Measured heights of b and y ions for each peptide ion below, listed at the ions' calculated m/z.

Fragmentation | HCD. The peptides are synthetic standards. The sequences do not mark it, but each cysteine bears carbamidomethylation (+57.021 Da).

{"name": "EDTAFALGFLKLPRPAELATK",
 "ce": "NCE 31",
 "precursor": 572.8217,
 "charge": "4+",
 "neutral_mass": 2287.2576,
 "mass": [575.69, 624.71, 770.96, 552.01, 827.51, 648.39, 668.92, 863.02, 514.31, 147.11, 612.38, 742.45, 548.33, 245.08, 720.41, 982.57, 491.79, 657.36, 248.16, 495.30, 346.12],
 "ab": [100, 88, 60, 37, 30, 24, 22, 21, 18, 15, 12, 12, 11, 9, 8, 6, 6, 6, 5, 5, 4],
 "ion": ["y16+++", "y17+++", "y14++", "y15+++", "y15++", "y18+++", "y12++", "y16++", "y14+++", "y1", "y11++", "y13++", "y10++", "b2", "y20+++", "y9", "y9++", "b18+++", "y2", "y13+++", "b3"]}

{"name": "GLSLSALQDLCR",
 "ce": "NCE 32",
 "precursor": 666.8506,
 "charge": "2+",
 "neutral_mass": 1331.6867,
 "mass": [962.47, 804.40, 875.44, 691.32, 258.14, 171.11, 563.26, 448.23, 1162.59, 1075.56, 335.15, 175.12, 529.30, 458.26, 402.71, 371.23, 481.74, 642.38, 538.28, 438.22],
 "ab": [100, 49, 48, 44, 34, 25, 23, 21, 18, 13, 10, 10, 4, 2, 2, 2, 1, 1, 1, 1],
 "ion": ["y8", "y6", "y7", "y5", "b3", "b2", "y4", "y3", "y10", "y9", "y2", "y1", "b6", "b5", "y6++", "b4", "y8++", "b7", "y9++", "y7++"]}

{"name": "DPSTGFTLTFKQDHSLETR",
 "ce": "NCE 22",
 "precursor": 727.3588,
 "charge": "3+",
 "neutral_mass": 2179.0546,
 "mass": [890.45, 984.49, 940.98, 861.94, 788.41, 952.95, 681.34, 213.09, 605.26, 300.12, 630.82, 737.89, 857.41, 458.19, 276.17, 985.47, 175.12],
 "ab": [100, 68, 56, 31, 29, 26, 18, 17, 14, 12, 12, 11, 10, 9, 9, 9, 8],
 "ion": ["y15++", "y17++", "y16++", "y14++", "y13++", "b17++", "y11++", "b2", "b6", "b3", "y10++", "y12++", "y7", "b5", "y2", "y8", "y1"]}